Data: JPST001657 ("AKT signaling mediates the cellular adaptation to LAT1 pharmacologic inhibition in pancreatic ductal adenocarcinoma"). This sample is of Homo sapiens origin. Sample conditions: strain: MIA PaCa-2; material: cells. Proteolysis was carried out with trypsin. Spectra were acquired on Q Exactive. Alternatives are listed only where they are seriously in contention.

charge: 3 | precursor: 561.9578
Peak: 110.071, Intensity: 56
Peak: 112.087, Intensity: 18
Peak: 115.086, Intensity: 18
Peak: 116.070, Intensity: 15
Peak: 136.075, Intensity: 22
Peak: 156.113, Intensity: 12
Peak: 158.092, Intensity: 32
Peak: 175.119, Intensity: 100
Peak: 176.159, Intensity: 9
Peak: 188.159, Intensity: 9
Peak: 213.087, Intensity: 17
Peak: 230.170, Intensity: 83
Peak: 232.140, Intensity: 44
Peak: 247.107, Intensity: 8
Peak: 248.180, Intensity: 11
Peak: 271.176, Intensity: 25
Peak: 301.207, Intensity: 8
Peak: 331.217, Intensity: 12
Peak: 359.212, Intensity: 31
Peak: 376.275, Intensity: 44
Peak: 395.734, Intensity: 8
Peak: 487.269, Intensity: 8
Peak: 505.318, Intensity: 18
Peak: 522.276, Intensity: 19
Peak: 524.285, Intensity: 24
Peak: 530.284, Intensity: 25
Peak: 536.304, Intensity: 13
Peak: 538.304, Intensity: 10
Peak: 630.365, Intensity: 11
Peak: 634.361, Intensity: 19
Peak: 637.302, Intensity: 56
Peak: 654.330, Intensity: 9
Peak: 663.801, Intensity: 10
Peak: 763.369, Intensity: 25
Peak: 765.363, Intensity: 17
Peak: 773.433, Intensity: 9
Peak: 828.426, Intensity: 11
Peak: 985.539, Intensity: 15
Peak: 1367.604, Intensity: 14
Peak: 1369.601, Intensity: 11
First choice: (+229.16)-EYDQEREEK(+229.16)
Match probability: 99%
Modifications: a TMT 6/10/11-plex tag on the N-terminus and a TMT 6/10/11-plex tag on K9
Explained intensity: 43%
Bond coverage: 8 of 8
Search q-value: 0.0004
Neutral mass: 1682.852 Da
Order not fixed by the main ion series: none
Ion assignments:
* 112.087 = imm R-NH3
* 136.075 = imm Y
* 230.170 = whole tag
* 331.217 = a1+
* 359.212 = b1+
* 376.275 = y1+
* 395.734 = y4++
* 505.318 = y2+
* 522.276 = b2+
* 524.285 = y6++
* 634.361 = y3+
* 637.302 = b3+
* 654.330 = y8-H2O++
* 765.363 = b4+
* 773.433 = y4-NH3+